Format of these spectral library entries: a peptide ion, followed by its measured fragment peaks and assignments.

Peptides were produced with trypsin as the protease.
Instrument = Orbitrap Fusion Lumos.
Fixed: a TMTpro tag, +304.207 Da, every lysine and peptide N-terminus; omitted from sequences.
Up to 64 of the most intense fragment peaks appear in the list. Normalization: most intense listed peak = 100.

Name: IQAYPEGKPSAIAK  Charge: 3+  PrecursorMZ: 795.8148
226.8266 / 20
230.1696 / 30
305.2137 / 30 [intact tag]
388.2879 / 14
390.3028 / 20 [a1]
418.2979 / 63 [b1]
451.3191 / 30 [y1]
490.3309 / 5 [int(GK)]
522.3560 / 42 [y2]
546.3560 / 41 [b2]
589.4006 / 6 [a3]
617.3932 / 58 [b3]
635.4393 / 16 [y3]
661.9350 / 6 [y7++]
688.4274 / 6 [int(KPSA)]
690.4467 / 13 [y8++]
716.4246 / 21 [int(PEGK)]
734.4431 / 15
748.4406 / 51 [b8++]
752.4600 / 18 [a4]
780.4564 / 81 [b4]
803.4928 / 47 [y10++]
840.4811 / 5 [b10++]
876.0023 / 10 [b11++]
885.0254 / 10 [y11++]
885.5254 / 16 [y11++ isotope]
890.5614 / 98 [y6]
920.5429 / 5 [y12++]
921.0432 / 9 [y12++ isotope]
932.5430 / 7 [b12++]
933.0448 / 12 [b12++ isotope]
968.5682 / 9
976.0624 / 7 [y13-NH3++]
984.5712 / 8 [y13++]
985.0728 / 11 [y13++ isotope]
1006.5509 / 13 [b6]
1041.1174 / 5
1041.6256 / 8
1063.5748 / 5 [b7]
1078.6244 / 9
1080.5969 / 8
1084.6296 / 5
1107.6478 / 8
1112.6575 / 10
1113.1582 / 21
1114.6527 / 16
1115.1565 / 46
1116.1587 / 100
1224.7701 / 7
1338.7506 / 5
1339.7550 / 5
1340.7515 / 11
1341.7544 / 11
1448.8624 / 8
1449.8577 / 13
1450.8602 / 19
1451.8613 / 21
1495.8784 / 5 [b8]
1605.9808 / 14 [y10]
1606.9807 / 15 [y10 isotope]
1614.9283 / 5
1797.0027 / 5
2071.1865 / 8
2075.1868 / 17
Posterior probability: 99%

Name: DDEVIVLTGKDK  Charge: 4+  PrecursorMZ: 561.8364
185.1647 / 4 [int(VI-CO)]
187.1437 / 2 [int(LT-CO)]
213.1594 / 4 [int(VI)]
215.1387 / 1 [int(LT)]
226.8172 / 20
226.8331 / 4
230.1699 / 8
245.0764 / 1 [int(DE)]
248.1922 / 1
296.1926 / 1
305.2133 / 7 [intact tag]
382.1933 / 5
386.2456 / 2 [y5+++]
388.2876 / 5
406.2612 / 2
420.2408 / 2 [b1]
438.7343 / 6
451.3192 / 12 [y1]
463.2829 / 15
488.2696 / 3
490.3294 / 2 [int(GK)]
499.8285 / 6 [y3++]
527.8384 / 5
528.3380 / 45 [y4++]
534.3568 / 13
535.2673 / 13 [b2]
566.3458 / 11 [y2]
578.3612 / 9
578.8619 / 63 [y5++]
626.3960 / 6 [y6-H2O++]
634.9030 / 4
635.4039 / 35 [y6++]
636.3160 / 5 [a3]
664.3098 / 59 [b3]
675.9324 / 5 [y7-H2O++]
684.9369 / 21 [y7++]
704.4645 / 2 [int(LTGK)]
706.4001 / 2 [int(TGKD)]
735.3851 / 10 [a4]
741.4775 / 4 [y8++]
745.3645 / 2 [b4-H2O]
762.3729 / 6
763.3777 / 100 [b4]
819.4884 / 2
826.5076 / 2
848.4653 / 2 [a5]
875.4643 / 3
876.4621 / 40 [b5]
898.5429 / 4
899.5464 / 5
900.5461 / 5
927.5553 / 2
975.5286 / 10 [b6]
999.5946 / 5
1001.5997 / 8
1112.6740 / 3
1113.6884 / 3
1114.6857 / 6
1115.6870 / 6
1211.7407 / 2
1212.7524 / 2
1213.7533 / 2
1214.7532 / 5
2212.4482 / 1
Posterior probability: 99%